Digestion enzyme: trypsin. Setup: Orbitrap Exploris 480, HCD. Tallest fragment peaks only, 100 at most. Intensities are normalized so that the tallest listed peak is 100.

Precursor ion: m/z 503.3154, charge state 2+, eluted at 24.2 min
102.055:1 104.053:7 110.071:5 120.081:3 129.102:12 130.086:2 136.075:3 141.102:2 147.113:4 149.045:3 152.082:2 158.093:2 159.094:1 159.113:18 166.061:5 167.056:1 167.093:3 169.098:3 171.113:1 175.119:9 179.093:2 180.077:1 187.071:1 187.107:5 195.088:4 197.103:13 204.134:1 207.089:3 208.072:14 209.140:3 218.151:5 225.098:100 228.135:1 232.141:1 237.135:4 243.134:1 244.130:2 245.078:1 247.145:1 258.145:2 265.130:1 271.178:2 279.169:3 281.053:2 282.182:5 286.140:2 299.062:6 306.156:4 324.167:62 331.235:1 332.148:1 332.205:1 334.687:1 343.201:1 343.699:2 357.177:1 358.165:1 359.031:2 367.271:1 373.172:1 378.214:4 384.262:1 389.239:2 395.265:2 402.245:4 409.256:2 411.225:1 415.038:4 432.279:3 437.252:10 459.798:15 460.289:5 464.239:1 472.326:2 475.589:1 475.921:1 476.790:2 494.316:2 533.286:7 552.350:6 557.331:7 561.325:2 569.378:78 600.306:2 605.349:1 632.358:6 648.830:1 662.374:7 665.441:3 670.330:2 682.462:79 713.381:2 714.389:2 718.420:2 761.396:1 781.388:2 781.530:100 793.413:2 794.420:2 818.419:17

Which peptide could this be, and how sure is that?
#1 SHVLPALIR: 99%

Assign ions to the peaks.
y1 (175.119), y4 (472.326), y5 (569.378), y6 (682.462), y7 (781.530), y8++ (459.798), b2 (225.098), b3 (324.167), b4 (437.252), b7 (718.420), y1-NH3 (158.093), y2-NH3 (271.178), y3-NH3 (384.262), y5-NH3 (552.350), y6-NH3 (665.441), b2-H2O (207.089), b3-H2O (306.156), a2 (197.103), a4 (409.256), PA-CO internal (141.102), PA internal (169.098), HV-CO internal (209.140), HV internal (237.135), LPA internal (282.182), LPAL internal (395.265), H immonium (110.071)
Probably co-isolated: LNKDELMTETLAK (3+, m/z 502.60): y1 (147.113), y2 (218.151), b2 (228.135), y3 (331.235), y4 (432.279), y5 (561.325), y6 (662.374), b6 (713.381), y7 (793.413)